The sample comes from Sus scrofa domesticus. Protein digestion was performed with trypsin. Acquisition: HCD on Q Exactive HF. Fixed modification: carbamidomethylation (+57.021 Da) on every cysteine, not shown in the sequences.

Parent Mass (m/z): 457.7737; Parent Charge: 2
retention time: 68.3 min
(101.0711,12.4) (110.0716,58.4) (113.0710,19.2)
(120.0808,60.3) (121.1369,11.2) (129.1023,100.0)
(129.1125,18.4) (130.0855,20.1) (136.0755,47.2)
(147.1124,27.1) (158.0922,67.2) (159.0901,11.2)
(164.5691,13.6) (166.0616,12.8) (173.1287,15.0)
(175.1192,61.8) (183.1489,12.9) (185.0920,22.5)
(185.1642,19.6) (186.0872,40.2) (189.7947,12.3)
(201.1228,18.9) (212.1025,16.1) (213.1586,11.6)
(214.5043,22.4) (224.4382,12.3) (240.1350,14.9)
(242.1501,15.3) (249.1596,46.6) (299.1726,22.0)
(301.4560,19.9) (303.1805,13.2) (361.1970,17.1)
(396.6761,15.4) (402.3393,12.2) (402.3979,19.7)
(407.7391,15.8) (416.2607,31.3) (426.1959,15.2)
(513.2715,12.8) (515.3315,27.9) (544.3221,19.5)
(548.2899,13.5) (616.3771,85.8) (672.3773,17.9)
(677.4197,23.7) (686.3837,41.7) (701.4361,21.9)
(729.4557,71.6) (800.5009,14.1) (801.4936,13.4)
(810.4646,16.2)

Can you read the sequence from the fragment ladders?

Precursor at m/z 457.7737 and 2+, hence neutral mass 913.533 Da.

Reading from the C-terminal end, the y series starts at water plus a proton (19.018):
y1 175.1192: +156.1014 = R
y2 303.1805: +128.0613 = Q
y3 416.2607: +113.0802 = L/I
y4 515.3315: +99.0708 = V
y5 616.3771: +101.0456 = T
y6 729.4557: +113.0786 = L/I
y7 800.5009: +71.0452 = A
The whole peptide (MH+) lies 114.04 above the last y ion, matching N

b ladder from the N-terminus, baseline proton = 1.007:
b2 186.0872: +185.0799 = a gap that fits A + N, or G + Q (order open)
b3 299.1726: +113.0854 = L/I

matched_peptide = NALTVLQR; calculated_mass = 913.535 Da. These steps cannot tell L from I.

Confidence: firm, 99%
Explained peaks: y5 at 616.3771, y6 at 729.4557, a2 at 158.0922, y1 at 175.1192, b2 at 186.0872, y3 at 416.2607, y4 at 515.3315, b3 at 299.1726, imm R at 129.1125, y7 at 800.5009, y2 at 303.1805, imm Q at 101.0711